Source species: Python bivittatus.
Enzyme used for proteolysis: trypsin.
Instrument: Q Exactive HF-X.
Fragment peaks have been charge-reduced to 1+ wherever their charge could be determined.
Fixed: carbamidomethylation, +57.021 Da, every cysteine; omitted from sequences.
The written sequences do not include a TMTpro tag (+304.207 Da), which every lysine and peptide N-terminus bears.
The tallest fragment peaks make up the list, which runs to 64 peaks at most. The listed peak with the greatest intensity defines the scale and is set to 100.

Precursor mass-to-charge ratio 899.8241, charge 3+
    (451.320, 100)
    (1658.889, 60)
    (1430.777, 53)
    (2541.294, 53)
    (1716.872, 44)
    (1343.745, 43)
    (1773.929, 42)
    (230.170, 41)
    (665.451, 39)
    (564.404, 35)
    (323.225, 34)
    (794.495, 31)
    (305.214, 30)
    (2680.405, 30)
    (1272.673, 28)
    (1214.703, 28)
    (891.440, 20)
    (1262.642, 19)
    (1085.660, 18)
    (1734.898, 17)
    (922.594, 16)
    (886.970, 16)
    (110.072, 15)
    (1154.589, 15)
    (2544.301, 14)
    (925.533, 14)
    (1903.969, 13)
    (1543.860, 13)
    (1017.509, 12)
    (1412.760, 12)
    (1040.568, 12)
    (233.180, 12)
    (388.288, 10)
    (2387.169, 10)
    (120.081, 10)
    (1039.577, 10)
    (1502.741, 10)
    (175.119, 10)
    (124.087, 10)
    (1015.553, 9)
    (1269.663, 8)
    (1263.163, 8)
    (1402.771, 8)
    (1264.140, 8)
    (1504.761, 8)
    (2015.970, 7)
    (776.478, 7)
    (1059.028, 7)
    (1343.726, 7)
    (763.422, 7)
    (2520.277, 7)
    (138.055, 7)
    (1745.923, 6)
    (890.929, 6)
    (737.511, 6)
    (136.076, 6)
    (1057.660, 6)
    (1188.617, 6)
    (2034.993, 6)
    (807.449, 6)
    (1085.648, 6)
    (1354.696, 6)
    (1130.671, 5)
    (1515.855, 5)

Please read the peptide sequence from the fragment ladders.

The precursor ion (m/z 899.8241, charge 3+) has a neutral mass of 2696.450 Da.

y series, C-terminal residue first, counted from water plus a proton (19.018):
y1 451.320: +432.302 = K(+304.21)
y2 564.404: +113.084 = L/I
y3 665.451: +101.047 = T
y4 794.495: +129.044 = E
y5 925.533: +131.038 = M
y6 1039.577: +114.044 = N
From the final y ion to the whole peptide (MH+): 1657.88 = an unresolved gap

b series, reading in from the N-terminus, initial value a proton (1.007):
b1 737.511: +736.504 = K(+304.21) with the terminal +304.21
b3 922.594: +185.083 = a gap that may be A + N, or G + Q (this step gives no order)
b4 1085.660: +163.066 = Y
b5 1214.703: +129.043 = E
b6 1343.745: +129.042 = E
b7 1430.777: +87.032 = S
b8 1543.860: +113.083 = L/I
b9 1658.889: +115.029 = D
b11 1903.969: +245.080 = a gap that may be M + N (this step gives no order)

That gives K{185.083}YEESLDNMETLK; these steps do not settle the rest. Read L as L or I.

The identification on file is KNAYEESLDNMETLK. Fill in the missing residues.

The gap of 185.083 is NA, calculated 185.080.
Its calculated mass is 2696.451 Da, and the precursor gives 2696.450.

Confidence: very strong, 99%
Explained peaks: 451.320 [y1], 1658.889 [b9], 1430.777 [b7], 1343.745 [b6], 665.451 [y3], 564.404 [y2], 794.495 [y4], 305.214 [whole tag], 1214.703 [b5], 1085.660 [b4], 922.594 [b3], 886.970 [b10(2+)], 925.533 [y5], 1903.969 [b11], 1543.860 [b8], 1412.760 [b7-18], 1040.568 [y6 iso1], 1039.577 [y6], 1402.771 [a7], 2015.970 [b12-17], 776.478 [y4-18], 1059.028 [b13-17(2+)], 763.422 [b8-18(2+)], 737.511 [b1], 136.076 [immonium Y], 1057.660 [a4], 1515.855 [a8]